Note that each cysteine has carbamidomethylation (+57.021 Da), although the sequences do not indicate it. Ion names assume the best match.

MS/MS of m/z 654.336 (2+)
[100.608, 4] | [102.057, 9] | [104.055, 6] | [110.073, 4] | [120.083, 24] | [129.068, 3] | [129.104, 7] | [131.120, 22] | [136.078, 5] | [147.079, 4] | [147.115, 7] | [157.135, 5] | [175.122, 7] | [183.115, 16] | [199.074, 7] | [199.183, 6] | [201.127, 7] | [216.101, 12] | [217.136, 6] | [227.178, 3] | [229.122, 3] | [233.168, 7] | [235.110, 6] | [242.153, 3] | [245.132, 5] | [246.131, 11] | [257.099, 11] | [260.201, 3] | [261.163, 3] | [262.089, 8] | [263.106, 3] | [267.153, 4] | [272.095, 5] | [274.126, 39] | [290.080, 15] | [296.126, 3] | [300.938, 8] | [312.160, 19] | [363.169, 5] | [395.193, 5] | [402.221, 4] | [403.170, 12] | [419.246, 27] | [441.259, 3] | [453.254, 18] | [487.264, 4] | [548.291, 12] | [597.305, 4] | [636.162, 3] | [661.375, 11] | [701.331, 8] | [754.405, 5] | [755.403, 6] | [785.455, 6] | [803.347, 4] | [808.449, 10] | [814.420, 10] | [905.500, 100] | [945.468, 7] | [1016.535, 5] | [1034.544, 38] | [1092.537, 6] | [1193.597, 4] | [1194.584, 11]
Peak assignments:
175.122: y1 +R
419.246: y3 +PF
548.291: y4 +E
661.375: y5 +L
808.449: y6 +F
905.500: y7 +P
453.254: y7²⁺
1034.544: y8 +E
1194.584: y9 +C
274.126: b2 +IC
403.170: b3 +E
402.221: y3-NH3
1016.535: y8-H2O
246.131: a2
217.136: PF-CO internal
233.168: FL-CO internal
245.132: PF internal
261.163: FL internal
487.264: EPFL internal
102.057: E immonium
120.083: F immonium
ID: ICEPFLEPFR, firm
Mods: only the fixed ones | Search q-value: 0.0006 | Source protein: Factor involved in shape determination and osmotic tolerance (ylmG, A0A1D2LBK7) | Position in protein: 45-54 | Neutral mass: 1306.657 Da

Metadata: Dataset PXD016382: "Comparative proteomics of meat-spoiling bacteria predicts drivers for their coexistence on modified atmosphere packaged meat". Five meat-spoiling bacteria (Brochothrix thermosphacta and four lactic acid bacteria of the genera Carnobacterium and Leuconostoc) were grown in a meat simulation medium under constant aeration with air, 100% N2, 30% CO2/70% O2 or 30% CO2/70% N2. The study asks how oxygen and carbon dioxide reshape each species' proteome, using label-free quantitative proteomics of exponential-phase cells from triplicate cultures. The sample: material: bacterial cells; medium: meat simulation medium; time: exponential growth phase. Peptides were generated by digestion with trypsin. Instrument: Q Exactive HF-X (fragmentation by HCD).